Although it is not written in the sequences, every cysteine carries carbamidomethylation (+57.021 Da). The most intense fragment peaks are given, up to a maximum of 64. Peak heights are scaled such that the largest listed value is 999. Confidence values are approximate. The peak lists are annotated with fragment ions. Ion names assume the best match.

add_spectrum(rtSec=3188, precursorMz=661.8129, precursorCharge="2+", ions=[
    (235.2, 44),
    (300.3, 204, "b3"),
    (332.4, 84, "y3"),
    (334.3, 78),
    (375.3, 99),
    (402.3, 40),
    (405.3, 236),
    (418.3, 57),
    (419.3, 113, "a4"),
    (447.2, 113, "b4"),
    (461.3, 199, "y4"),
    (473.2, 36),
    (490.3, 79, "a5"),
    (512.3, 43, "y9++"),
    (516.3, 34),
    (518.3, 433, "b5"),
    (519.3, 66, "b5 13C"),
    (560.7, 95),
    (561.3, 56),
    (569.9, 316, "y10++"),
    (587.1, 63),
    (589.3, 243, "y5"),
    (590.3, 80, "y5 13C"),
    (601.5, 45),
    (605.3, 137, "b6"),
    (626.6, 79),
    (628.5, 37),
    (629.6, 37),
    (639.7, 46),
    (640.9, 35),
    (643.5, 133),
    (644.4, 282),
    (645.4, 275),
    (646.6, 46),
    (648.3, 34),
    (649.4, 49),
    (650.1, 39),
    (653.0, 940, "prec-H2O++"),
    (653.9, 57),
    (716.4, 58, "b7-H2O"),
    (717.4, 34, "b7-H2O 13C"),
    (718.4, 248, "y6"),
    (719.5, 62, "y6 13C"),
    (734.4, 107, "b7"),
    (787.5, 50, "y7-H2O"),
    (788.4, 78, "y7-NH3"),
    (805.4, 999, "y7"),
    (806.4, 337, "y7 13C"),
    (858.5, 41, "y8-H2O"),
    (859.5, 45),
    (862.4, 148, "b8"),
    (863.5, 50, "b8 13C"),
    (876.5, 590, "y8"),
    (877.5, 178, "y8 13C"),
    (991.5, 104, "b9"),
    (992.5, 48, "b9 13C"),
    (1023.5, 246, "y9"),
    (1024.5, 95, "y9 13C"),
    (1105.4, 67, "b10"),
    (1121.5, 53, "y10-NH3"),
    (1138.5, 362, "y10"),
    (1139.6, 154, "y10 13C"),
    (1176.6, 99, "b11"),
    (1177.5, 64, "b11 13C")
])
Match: AIDFASEQENAK
Confidence: 99%
Other contenders: none in contention
Modified residues: none | Elemental formula: C56H87N15O22 | Calculated mass: 1321.6150 Da | Error: -2.8 ppm | Intensity explained: 78% | Backbone bonds with an ion: 10 of 11 | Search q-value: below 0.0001 | Measured neutral mass: 1321.611 Da | Order taken from the database: A1-I2

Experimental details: Species: Magallana gigas. Sample details: material: gill mitochondria; extract: phosphoprotein-enriched mitochondrial proteins. The protease used was trypsin. For these spectra the fragmentation method was CID. Fragment masses are of low resolution, good to about 0.5 m/z.